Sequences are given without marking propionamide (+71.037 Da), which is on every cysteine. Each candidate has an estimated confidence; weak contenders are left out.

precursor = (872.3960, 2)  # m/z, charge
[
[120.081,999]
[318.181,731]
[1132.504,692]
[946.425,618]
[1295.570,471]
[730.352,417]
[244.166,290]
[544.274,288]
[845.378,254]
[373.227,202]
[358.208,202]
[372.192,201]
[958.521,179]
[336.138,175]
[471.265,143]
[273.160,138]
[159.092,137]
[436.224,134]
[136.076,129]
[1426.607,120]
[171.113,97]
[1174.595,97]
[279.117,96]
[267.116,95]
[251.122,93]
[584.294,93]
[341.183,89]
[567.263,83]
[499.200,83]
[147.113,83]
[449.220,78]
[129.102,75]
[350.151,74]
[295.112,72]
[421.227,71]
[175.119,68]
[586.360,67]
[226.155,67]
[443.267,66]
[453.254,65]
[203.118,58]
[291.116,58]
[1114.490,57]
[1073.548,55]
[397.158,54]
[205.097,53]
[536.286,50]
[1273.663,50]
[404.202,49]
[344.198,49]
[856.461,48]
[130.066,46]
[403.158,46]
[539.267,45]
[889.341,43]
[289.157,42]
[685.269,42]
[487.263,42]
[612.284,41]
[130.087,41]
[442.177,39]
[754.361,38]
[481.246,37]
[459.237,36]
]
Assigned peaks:
y1 +K	147.11
y2 +P	244.17
y3 +N	358.21
y5 +GE	544.27
y6 +W	730.35
y7 +D	845.38
y8 +T	946.43
y9 +W	1132.50
y10 +Y	1295.57
y11 +M	1426.61
b2 +LG	171.11
b3 +F	318.18
b4 +M	449.22
b5 +Y	612.28
y1-H2O	129.10
y1-NH3	130.09
y2-H2O	226.16
y3-NH3	341.18
y9-H2O	1114.49
a4	421.23
a5	584.29
int(GF)	205.10
int(FM-CO)	251.12
int(MY-CO)	267.12
int(FM)	279.12
int(MY)	295.11
int(GFM)	336.14
int(YW)	350.15
int(WTD)	403.16
int(FMY)	442.18
int(GFMY)	499.20
immonium F	120.08
immonium Y	136.08
immonium W	159.09
Putative peptide: LGFMYWTDWGENPK - almost certain, 99%
Mods: none; Matched intensity: 75%; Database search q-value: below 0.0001; From protein: Low-density lipoprotein receptor-related protein 2 (LRP2, F1N6H1); Organism: Bos taurus; Observed mass: 1742.777 Da; Residues whose order the peaks leave open: L1-G2, G10-E11

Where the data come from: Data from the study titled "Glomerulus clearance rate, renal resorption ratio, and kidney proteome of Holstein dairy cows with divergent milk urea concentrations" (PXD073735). Biological source: Bos taurus. Sample conditions: strain: German Holstein; material: kidney cortex and medulla; medium: total mixed ration, 15% crude protein. Proteins were cut into peptides with trypsin. Spectrometer: Q Exactive HF.